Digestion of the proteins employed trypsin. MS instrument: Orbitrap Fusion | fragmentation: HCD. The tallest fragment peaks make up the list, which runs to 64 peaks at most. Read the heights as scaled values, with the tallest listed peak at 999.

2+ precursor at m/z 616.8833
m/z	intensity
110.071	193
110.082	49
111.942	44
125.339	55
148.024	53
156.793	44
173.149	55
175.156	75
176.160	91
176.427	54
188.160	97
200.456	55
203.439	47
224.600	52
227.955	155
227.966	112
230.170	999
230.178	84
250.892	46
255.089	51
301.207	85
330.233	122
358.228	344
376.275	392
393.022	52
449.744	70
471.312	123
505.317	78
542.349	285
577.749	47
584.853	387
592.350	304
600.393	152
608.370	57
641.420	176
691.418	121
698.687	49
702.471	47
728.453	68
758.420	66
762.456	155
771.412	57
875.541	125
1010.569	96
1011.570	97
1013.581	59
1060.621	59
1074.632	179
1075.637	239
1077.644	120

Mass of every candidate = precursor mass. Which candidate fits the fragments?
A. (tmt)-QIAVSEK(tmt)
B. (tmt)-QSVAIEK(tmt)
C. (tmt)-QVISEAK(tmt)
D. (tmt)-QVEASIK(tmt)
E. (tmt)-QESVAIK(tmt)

(A)
In terms of matched b and y ions, the counts are 11 for A, 5 for B, 3 for C, 3 for D and 4 for E.

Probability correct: 0.99
Labelled peaks: cleaved tag = 230.17 | a(1) = 330.23 | b(1) = 358.23 | y(1) = 376.28 | b(2) = 471.31 | y(2) = 505.32 | b(3) = 542.35 | y(3) = 592.35 | prec-NH3^2 = 608.37 | b(4) = 641.42 | y(4) = 691.42 | b(5) = 728.45 | y(5) = 762.46 | y(6) = 875.54